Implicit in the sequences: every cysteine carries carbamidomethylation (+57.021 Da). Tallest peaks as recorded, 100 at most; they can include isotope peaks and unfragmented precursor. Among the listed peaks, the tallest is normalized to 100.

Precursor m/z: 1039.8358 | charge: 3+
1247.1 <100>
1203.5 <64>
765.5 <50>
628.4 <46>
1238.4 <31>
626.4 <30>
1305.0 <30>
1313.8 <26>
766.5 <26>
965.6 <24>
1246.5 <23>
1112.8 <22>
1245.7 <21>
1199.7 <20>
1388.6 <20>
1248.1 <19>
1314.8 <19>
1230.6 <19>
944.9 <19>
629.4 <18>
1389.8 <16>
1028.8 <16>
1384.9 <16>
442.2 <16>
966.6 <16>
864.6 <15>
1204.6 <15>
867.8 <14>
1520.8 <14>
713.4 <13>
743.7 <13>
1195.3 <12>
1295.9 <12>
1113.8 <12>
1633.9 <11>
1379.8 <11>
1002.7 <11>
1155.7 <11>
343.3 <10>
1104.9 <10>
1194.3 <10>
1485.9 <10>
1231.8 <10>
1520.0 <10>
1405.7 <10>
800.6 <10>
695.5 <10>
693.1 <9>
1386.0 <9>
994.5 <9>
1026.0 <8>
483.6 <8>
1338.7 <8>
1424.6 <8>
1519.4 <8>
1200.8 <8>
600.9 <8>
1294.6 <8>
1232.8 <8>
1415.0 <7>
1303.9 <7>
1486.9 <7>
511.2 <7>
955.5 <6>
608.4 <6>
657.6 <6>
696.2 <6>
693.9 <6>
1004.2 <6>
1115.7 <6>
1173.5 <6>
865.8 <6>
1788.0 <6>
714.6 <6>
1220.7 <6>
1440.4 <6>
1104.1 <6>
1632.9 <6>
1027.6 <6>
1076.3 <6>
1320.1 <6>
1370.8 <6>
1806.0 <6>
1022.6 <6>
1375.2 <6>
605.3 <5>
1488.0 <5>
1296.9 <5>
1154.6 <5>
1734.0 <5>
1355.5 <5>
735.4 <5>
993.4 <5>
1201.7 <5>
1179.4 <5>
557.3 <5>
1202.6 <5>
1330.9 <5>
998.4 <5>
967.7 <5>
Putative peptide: (-nh3)-QKTGLDSPTGFDSSDITANSFTVHWVAPR (prob. 0.99)
Theoretical neutral mass: 3116.4839 Da | Error: +0.5 ppm | Intensity explained: 61% | Bond coverage: 18 of 28 | From protein: Fibronectin (Fn1, P11276) | Position in protein: 1444-1472 | Organism: Mus musculus | Neutral mass: 3116.486 Da | Order taken from the database: Q1-L5, G10-F11, S13-I16, A27-R29
Explained peaks:
1247.1	y23++
1203.5	y22++
765.5	y6
628.4	y5
626.4	b6
1313.8	y11
766.5	y6 isotope
965.6	y8
1112.8	y9
1245.7	b24++
1199.7	y10
1388.6	b26++
1314.8	y11 isotope
1230.6	b12
944.9	y17++
629.4	y5 isotope
1384.9	y12
442.2	y4
966.6	y8 isotope
864.6	y7
867.8	b17++
713.4	b7
743.7	y13++
1113.8	y9 isotope
343.3	y3
1194.3	y22-H2O++
1485.9	y13
695.5	b7-H2O
693.1	y12++
1386.0	y12 isotope
994.5	b20-H2O++
483.6	y8++
1338.7	b25++
1200.8	y10 isotope
1486.9	y13 isotope
511.2	b5
608.4	b6-H2O
657.6	y11++
1115.7	b11
865.8	y7 isotope
714.6	b7 isotope
1104.1	y20++
1632.9	b16
1154.6	y21++
1734.0	b17

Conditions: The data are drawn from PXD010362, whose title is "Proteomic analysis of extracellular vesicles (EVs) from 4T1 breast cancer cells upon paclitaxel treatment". Organism of origin: Mus musculus. Experimental condition: strain: 4T1; material: extracellular vesicles; treatment: vehicle (cremophor); time: 72 h; medium: EV-depleted medium with 5% FBS. Instrument = LTQ Orbitrap Elite. Fragments were measured at unit resolution, so match them within 0.5 m/z.